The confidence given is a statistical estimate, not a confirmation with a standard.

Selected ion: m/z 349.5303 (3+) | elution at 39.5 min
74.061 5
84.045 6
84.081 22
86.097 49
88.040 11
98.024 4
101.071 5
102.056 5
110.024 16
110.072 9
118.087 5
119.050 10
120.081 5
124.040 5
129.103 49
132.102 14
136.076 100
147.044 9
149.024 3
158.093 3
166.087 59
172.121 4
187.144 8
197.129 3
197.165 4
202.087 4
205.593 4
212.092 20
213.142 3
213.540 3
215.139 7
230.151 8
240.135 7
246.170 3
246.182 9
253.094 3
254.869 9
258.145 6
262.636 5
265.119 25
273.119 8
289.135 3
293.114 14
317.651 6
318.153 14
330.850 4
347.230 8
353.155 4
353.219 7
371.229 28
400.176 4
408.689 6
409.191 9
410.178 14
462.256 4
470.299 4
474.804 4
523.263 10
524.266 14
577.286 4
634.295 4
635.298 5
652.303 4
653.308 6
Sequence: KEIVDDTKV
Match confidence: very high
Other candidates: none
PTMs: none | Molecular formula: C45H79N11O17 | Error: +3.4 ppm | Bond coverage: 7 of 8 | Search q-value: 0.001 | Protein: Box C/D snoRNA protein 1 (ZNHIT6, Q9NWK9) | Protein positions: 191-199 | Species: Homo sapiens | Neutral mass: 1045.569 Da
Identified fragments: immonium T = 74.061; immonium E-H2O = 84.045; immonium K-NH3 = 84.081; immonium L/I = 86.097; immonium D = 88.040; immonium E = 102.056; y1 = 118.087; a2 = 230.151; b2-H2O = 240.135; y2 = 246.182; b2 = 258.145; y3 = 347.230; b3-H2O = 353.219; b3 = 371.229; y4 = 462.256; b4 = 470.299; y5 = 577.286

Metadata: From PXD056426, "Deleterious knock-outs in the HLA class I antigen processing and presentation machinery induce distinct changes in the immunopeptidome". The sample derives from Homo sapiens. Recorded for this sample: strain: HAP1; material: cultured cells; extract: HLA class I immunopeptides (W6/32 immunoprecipitation). Protease digestion: not performed. For these measurements the instrument was Q Exactive HF and fragmentation was done by HCD.